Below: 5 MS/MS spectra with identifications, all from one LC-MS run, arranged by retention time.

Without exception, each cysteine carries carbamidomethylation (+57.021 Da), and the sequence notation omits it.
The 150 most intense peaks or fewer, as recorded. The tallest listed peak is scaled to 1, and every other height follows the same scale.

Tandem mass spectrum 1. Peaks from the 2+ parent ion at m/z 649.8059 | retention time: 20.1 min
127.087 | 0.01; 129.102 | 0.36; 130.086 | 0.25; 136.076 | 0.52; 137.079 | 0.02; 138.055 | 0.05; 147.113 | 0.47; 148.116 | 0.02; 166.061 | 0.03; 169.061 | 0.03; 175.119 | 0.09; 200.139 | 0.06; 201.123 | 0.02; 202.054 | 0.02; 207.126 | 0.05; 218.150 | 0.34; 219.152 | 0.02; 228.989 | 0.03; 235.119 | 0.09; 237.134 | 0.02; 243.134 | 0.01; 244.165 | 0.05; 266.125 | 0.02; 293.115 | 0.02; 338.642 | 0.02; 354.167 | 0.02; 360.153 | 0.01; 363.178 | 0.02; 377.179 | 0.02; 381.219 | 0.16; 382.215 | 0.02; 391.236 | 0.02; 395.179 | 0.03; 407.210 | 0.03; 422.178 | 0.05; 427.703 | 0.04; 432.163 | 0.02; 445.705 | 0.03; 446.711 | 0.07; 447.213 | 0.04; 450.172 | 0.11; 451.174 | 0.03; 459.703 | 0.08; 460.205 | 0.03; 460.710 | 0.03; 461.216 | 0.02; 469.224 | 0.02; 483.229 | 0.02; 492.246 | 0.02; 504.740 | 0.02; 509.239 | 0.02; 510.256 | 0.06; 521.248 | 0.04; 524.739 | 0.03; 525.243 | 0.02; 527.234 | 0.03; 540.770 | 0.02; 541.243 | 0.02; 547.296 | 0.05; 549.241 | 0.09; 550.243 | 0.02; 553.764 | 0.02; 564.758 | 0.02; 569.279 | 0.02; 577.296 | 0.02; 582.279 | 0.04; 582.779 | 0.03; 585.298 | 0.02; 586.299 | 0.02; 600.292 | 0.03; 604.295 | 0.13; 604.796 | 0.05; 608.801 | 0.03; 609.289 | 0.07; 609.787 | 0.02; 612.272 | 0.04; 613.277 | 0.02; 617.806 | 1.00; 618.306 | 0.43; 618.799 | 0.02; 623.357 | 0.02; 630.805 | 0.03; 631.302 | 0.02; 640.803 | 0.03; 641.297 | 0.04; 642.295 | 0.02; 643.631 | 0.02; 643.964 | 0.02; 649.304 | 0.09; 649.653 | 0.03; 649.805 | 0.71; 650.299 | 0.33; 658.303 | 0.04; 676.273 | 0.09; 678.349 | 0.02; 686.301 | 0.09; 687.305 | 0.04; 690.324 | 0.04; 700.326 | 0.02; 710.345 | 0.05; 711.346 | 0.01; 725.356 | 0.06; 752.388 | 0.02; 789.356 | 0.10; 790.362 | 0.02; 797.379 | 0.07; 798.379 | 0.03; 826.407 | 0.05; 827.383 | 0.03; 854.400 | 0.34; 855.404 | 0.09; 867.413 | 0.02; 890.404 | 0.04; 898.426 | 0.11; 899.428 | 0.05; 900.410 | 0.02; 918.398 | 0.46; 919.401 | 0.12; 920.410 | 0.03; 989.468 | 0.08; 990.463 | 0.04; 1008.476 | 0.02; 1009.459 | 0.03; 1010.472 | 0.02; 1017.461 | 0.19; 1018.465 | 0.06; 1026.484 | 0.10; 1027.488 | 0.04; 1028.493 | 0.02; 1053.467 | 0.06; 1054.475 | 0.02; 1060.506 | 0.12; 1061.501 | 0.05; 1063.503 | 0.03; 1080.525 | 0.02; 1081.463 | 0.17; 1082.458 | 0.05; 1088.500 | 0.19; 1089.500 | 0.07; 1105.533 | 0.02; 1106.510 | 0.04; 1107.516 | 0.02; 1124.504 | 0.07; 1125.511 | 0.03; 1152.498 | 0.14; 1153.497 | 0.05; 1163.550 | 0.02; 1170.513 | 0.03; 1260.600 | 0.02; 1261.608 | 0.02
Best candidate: AM(+15.99)GRDEIEYAK
Confidence: near certain
Next best: nothing close
Measured neutral mass: 1297.597 Da
Peak identities: 617.81 is precursor-CH4SO++; 649.81 is precursor++; 136.08 is Y immonium; 147.11 is y1; 918.40 is b8; 618.31 is precursor-CH4SO++ 13C; 129.10 is y1-H2O; 854.40 is b8-CH4SO; 218.15 is y2; 130.09 is y1-NH3; 1088.50 is b10-CH4SO; 1017.46 is b9-CH4SO; 1081.46 is b9; 1152.50 is b10; 919.40 is b8 13C; 789.36 is b7; 855.40 is b8-CH4SO 13C; 676.27 is b6; 459.70 is b8++; 1089.50 is b10-CH4SO 13C; 1124.50 is a10; 200.14 is y2-H2O; 725.36 is b7-CH4SO; 1018.47 is b9-CH4SO 13C; 510.26 is y4; 1053.47 is a9; 1153.50 is b10 13C; 1082.46 is b9 13C; 612.27 is b6-CH4SO; 641.30 is precursor-NH3++; 890.40 is a8; 1063.50 is y9-NH3; 920.41 is b8 13C2; 1125.51 is a10 13C; 640.80 is precursor-H2O++; 460.71 is b8++ 13C2; 395.18 is b7++; 460.21 is b8++ 13C; 137.08 is Y immonium 13C; 201.12 is y2-NH3; 483.23 is b5-CH4SO; 1080.53 is y9; 461.22 is b8++ 13C3; 790.36 is b7 13C; 752.39 is y6; 540.77 is y9++; 867.41 is y7; 148.12 is y1 13C; 492.25 is y4-H2O; 613.28 is b6-CH4SO 13C; 1054.48 is a9 13C; 219.15 is y2 13C; 338.64 is b6++

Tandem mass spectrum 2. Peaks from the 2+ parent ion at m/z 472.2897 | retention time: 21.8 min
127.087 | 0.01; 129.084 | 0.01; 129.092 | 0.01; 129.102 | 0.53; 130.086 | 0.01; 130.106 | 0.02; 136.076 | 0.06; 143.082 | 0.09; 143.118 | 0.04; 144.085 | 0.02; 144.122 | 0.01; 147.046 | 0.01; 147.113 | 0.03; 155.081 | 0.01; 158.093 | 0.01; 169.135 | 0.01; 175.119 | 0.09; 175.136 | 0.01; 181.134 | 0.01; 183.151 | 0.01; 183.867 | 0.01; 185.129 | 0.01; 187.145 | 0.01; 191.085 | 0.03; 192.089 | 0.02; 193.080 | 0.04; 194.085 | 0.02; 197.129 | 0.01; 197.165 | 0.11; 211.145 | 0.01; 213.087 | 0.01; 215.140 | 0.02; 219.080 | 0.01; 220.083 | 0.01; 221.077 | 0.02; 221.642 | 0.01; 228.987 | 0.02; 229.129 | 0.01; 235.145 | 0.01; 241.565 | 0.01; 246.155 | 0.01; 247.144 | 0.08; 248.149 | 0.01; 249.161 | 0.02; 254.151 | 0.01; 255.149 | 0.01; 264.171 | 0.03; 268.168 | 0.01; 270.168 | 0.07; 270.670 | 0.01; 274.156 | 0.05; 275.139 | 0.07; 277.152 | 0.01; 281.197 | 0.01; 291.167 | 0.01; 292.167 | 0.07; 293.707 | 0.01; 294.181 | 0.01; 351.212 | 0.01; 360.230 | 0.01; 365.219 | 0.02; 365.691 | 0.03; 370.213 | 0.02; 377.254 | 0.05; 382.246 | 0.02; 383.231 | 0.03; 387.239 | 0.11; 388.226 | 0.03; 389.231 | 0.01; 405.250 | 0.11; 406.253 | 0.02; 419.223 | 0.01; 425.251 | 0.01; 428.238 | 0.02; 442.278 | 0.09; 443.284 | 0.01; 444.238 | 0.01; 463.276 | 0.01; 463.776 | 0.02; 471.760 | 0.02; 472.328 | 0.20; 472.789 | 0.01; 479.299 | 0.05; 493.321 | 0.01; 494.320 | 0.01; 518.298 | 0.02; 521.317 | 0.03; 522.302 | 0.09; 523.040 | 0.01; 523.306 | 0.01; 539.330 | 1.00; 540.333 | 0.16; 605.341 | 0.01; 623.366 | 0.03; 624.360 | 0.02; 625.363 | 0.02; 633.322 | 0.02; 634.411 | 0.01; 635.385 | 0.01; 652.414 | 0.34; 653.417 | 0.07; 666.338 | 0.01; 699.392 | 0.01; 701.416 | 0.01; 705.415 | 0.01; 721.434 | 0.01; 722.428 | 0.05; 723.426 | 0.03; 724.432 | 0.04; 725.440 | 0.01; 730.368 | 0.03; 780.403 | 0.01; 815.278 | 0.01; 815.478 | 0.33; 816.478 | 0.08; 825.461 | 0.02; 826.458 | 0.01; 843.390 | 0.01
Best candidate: KYIPPVAR
Confidence: near certain
Next best: nothing close
Measured neutral mass: 942.565 Da
Peak identities: 539.33 is y5; 652.41 is y6; 815.48 is y7; 540.33 is y5 13C; 387.24 is b3-H2O; 405.25 is b3; 175.12 is y1; 442.28 is y4; 522.30 is y5-NH3; 816.48 is y7 13C; 653.42 is y6 13C; 270.17 is y5++; 292.17 is b2; 275.14 is b2-NH3; 136.08 is Y immonium; 274.16 is b2-H2O; 377.25 is a3; 388.23 is b3-NH3; 264.17 is a2; 463.78 is precursor-NH3++; 365.22 is int PPVA; 406.25 is b3 13C; 294.18 is int PPV; 270.67 is y5++ 13C; 635.39 is y6-NH3; 197.13 is int PV; 158.09 is y1-NH3; 523.31 is y5-NH3 13C; 211.15 is int IP; 425.25 is y4-NH3; 229.13 is y2-NH3; 183.15 is int IP-CO; 169.14 is int PV-CO; 246.16 is y2; 268.17 is int PVA; 443.28 is y4 13C; 389.23 is b3-NH3 13C; 221.64 is y4++

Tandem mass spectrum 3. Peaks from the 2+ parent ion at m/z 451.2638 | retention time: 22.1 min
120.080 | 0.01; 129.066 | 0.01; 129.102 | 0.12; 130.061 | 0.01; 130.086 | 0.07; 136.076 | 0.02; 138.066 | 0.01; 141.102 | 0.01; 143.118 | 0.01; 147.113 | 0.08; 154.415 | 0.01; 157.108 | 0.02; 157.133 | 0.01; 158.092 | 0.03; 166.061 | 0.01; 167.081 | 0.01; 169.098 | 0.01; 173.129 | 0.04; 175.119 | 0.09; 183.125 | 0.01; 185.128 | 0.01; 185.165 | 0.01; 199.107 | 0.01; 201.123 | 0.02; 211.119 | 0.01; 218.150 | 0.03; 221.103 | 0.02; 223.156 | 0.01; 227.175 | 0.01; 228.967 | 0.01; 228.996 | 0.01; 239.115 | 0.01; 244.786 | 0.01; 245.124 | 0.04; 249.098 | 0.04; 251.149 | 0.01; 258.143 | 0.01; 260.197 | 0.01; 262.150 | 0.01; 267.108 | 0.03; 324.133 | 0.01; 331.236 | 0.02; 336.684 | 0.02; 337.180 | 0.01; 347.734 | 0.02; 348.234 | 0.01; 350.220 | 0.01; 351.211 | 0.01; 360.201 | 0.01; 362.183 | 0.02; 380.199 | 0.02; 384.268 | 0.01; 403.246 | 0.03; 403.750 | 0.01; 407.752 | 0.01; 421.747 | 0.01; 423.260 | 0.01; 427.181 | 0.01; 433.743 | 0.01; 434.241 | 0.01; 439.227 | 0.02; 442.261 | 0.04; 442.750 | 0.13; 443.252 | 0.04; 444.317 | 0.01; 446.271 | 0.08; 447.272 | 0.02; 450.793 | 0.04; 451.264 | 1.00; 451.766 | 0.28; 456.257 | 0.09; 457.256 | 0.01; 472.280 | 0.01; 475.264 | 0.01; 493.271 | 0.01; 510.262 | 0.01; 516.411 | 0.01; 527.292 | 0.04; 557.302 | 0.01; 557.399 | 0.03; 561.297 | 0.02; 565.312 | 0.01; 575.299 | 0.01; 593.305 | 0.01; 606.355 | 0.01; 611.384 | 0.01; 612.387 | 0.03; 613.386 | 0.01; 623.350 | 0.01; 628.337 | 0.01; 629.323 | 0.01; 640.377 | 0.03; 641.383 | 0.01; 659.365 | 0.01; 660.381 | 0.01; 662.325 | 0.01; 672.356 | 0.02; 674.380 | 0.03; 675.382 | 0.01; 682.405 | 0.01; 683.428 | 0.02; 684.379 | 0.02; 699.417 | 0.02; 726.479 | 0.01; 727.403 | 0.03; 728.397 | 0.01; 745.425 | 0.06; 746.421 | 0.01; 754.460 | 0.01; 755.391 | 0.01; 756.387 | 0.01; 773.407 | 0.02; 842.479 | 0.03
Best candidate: RALDALSR
Confidence: near certain
Next best: nothing close
Measured neutral mass: 900.513 Da
Peak identities: 451.26 is precursor++; 451.77 is precursor++ 13C; 442.75 is precursor-NH3++; 456.26 is b4; 175.12 is y1; 446.27 is y4; 745.43 is y7; 527.29 is b5; 442.26 is precursor-H2O++; 443.25 is precursor-NH3++ 13C; 245.12 is y2-NH3; 640.38 is b6; 158.09 is y1-NH3; 674.38 is y6; 727.40 is b7; 157.11 is y1-H2O; 447.27 is y4 13C; 561.30 is y5; 439.23 is b4-NH3; 699.42 is a7; 457.26 is b4 13C; 641.38 is b6 13C; 510.26 is b5-NH3; 728.40 is y7-NH3; 623.35 is b6-NH3; 262.15 is y2; 211.12 is b2-NH3; 675.38 is y6 13C

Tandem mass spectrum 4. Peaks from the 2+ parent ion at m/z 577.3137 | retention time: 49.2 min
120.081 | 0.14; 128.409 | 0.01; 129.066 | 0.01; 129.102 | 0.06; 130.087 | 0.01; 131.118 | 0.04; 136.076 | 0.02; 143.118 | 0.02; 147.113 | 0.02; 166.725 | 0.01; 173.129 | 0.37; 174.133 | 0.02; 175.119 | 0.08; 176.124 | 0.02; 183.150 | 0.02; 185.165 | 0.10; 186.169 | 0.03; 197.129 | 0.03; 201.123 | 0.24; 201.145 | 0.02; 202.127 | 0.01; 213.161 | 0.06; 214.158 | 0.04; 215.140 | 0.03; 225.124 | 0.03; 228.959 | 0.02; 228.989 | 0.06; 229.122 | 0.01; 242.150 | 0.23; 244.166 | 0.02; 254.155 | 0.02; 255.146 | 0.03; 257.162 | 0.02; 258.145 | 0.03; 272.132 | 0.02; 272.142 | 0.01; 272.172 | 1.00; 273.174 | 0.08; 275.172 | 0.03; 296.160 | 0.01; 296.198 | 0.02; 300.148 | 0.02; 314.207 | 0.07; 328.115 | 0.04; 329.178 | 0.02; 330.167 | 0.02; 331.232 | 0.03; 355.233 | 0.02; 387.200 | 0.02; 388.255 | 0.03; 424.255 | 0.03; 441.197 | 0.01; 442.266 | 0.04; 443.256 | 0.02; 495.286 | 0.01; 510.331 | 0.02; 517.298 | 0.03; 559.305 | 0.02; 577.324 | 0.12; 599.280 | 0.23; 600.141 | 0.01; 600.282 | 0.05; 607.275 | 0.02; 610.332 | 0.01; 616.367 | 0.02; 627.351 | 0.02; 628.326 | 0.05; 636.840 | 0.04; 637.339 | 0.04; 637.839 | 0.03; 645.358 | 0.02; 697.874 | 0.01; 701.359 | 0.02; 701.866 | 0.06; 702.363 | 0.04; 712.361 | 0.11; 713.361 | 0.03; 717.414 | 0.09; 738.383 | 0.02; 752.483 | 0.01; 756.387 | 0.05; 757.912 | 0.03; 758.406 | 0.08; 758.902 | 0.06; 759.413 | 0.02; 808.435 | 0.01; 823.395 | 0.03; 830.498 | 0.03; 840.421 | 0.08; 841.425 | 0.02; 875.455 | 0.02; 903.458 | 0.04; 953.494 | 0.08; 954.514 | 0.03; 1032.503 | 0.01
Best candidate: SILQLPDDPR
Confidence: near certain
Next best: nothing close
Measured neutral mass: 1152.613 Da
Peak identities: 272.17 is y2; 173.13 is a2; 201.12 is b2; 599.28 is y5; 242.15 is int LQ; 712.36 is y6; 273.17 is y2 13C; 840.42 is y7; 175.12 is y1; 314.21 is b3; 600.28 is y5 13C; 442.27 is b4; 328.12 is int PDD; 255.15 is y2-NH3; 823.40 is y7-NH3; 424.26 is b4-H2O; 713.36 is y6 13C; 841.43 is y7 13C; 296.20 is b3-H2O; 355.23 is int ILQ; 174.13 is a2 13C; 176.12 is y1 13C; 387.20 is y3; 441.20 is int LPDD; 202.13 is b2 13C

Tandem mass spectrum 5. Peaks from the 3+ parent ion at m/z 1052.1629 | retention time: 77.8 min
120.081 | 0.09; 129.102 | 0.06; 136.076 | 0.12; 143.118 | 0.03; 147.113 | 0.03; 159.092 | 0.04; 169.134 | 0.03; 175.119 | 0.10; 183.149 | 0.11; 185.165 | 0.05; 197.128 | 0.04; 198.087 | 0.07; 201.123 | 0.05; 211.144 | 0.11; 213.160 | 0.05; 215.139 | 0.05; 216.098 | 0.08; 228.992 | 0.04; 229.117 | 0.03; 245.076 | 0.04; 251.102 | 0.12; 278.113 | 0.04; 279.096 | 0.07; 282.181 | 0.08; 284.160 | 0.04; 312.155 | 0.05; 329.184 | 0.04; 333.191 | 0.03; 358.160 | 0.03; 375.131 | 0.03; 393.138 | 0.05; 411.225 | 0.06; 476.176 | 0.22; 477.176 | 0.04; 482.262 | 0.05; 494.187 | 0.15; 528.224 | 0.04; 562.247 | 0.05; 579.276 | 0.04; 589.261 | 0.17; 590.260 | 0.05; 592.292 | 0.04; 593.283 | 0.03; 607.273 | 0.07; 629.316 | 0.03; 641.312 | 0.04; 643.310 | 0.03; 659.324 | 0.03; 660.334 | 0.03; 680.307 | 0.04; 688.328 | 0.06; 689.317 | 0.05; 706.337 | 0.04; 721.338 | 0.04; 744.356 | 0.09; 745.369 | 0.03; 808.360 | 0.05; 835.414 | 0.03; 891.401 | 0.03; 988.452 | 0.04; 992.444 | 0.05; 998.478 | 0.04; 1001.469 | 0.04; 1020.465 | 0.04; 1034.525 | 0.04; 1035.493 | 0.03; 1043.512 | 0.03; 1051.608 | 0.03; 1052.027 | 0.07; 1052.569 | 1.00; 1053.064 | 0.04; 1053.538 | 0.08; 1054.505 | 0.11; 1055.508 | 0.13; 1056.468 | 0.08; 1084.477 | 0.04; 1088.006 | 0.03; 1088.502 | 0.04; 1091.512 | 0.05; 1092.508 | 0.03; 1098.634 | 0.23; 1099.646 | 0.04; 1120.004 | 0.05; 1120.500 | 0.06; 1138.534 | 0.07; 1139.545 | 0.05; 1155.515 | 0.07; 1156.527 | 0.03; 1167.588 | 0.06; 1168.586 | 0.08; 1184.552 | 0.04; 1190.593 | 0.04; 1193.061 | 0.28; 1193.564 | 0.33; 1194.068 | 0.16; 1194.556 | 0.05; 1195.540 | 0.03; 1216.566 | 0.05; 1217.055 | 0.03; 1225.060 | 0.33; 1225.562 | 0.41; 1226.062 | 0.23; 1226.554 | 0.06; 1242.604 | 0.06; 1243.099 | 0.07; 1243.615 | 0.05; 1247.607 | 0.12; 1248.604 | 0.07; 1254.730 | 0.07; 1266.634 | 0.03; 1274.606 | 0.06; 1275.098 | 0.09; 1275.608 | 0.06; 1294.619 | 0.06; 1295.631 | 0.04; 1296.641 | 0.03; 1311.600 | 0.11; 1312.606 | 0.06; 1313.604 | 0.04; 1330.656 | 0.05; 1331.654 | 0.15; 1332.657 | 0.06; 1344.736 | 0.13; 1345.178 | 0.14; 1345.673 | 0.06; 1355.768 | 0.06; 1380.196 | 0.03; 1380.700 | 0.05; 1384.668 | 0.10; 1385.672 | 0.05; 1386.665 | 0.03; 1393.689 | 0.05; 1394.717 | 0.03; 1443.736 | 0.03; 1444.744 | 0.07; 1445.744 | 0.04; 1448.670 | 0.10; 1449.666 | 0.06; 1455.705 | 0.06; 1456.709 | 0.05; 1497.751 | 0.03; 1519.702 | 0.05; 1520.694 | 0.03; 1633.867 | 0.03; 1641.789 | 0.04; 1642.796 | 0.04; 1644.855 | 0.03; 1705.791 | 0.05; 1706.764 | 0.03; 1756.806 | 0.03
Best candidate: DYNTLVPIAEAFDWGHGVITM(+15.99)GASMESAR
Confidence: very likely
Next best: nothing close
Measured neutral mass: 3153.467 Da
Peak identities: 1225.56 is y23++ 13C; 1225.06 is y23++; 1226.06 is y23++ 13C2; 476.18 is b4-H2O; 589.26 is b5-H2O; 494.19 is b4; 251.10 is a2; 136.08 is Y immonium; 175.12 is y1; 120.08 is F immonium; 1275.10 is y24++ 13C; 282.18 is int PIA; 216.10 is int GAS; 1243.10 is y24-CH4SO++ 13C; 607.27 is b5; 198.09 is int GAS-H2O; 279.10 is b2; 1242.60 is y24-CH4SO++; 1275.61 is y24++ 13C2; 1226.55 is y23++ 13C3; 411.23 is int PIAE; 1274.61 is y24++; 1120.50 is y21++ 13C; 1455.71 is y15-CH4SO; 688.33 is b6-H2O; 1216.57 is y23-NH3++; 393.14 is b3; 1519.70 is y15; 1705.79 is y16; 590.26 is b5-H2O 13C; 992.44 is y10-CH4SO; 1120.00 is y21++; 482.26 is int PIAEA; 689.32 is b6-NH3; 808.36 is y8; 1456.71 is y15-CH4SO 13C; 1641.79 is y16-CH4SO; 579.28 is a5; 680.31 is y6; 1088.50 is y21-CH4SO++ 13C; 1642.80 is y16-CH4SO 13C; 329.18 is int NTL; 159.09 is W immonium; 1084.48 is y20++; 477.18 is b4-H2O 13C; 706.34 is b6; 1520.69 is y15 13C; 1756.81 is y17-CH4SO; 333.19 is y3; 593.28 is y5; 891.40 is y9-CH4SO; 1088.01 is y21-CH4SO++; 375.13 is b3-H2O
Probably co-isolated: VIMQDYTGVPLLVDLAAMR, charge 2, m/z 1053.06; its peaks: 213.16 is b2; 1098.63 is y10; 1254.73 is y12; 1355.77 is y13; 1633.87 is y15

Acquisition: Cleaved with trypsin. Fragment spectra were generated by HCD and measured on Orbitrap Exploris 480.